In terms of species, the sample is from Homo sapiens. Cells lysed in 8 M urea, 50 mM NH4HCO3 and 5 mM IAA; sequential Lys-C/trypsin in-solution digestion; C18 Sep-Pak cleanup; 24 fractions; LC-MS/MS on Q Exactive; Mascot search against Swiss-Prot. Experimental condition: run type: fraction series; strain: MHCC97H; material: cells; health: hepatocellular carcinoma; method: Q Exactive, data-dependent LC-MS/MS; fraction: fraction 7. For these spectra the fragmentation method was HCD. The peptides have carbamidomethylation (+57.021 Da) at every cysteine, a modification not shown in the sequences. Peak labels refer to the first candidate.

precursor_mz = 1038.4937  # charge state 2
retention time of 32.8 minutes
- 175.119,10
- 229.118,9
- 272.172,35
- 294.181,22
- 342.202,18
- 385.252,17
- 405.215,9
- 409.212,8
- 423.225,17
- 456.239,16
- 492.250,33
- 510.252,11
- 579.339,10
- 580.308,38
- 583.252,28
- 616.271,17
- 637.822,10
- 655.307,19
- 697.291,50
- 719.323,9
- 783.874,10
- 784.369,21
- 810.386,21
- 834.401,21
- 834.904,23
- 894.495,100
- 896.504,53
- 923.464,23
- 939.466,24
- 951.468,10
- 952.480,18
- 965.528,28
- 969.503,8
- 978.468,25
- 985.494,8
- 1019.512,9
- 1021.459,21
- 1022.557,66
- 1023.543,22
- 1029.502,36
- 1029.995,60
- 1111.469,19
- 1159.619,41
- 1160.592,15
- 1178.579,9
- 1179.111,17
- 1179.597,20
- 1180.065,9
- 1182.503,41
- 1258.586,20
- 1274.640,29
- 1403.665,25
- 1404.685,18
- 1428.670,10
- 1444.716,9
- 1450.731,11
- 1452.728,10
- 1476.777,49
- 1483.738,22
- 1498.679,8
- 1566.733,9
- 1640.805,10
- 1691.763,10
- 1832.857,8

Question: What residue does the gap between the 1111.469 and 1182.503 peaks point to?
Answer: Observed 71.034, residue mass 71.037, matched to alanine (A).

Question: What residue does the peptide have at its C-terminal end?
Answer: Arginine, R.

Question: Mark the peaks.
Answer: 894.495 y8; 1022.557 y10; 1029.995 prec-NH3++; 1159.619 y11; 1182.503 b11; 580.308 y11++; 1029.502 prec-H2O++; 272.172 y2; 492.250 b5-H2O; 1274.640 y12; 583.252 b11-NH3++; 965.528 y9; 1403.665 y13; 939.466 y17++; 834.904 y15++ isotope; 834.401 y15++; 1111.469 b10; 655.307 b6-H2O; 385.252 y3; 510.252 b5; 637.822 y12++; 579.339 y5; 175.119 y1; 783.874 y14++; 1691.763 b16; 1566.733 y14; 719.323 PLTYED internal; 409.212 b4

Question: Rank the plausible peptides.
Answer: (pyro)-QSPLTYEDHGAPFAGHLPR
Est. probability: 90%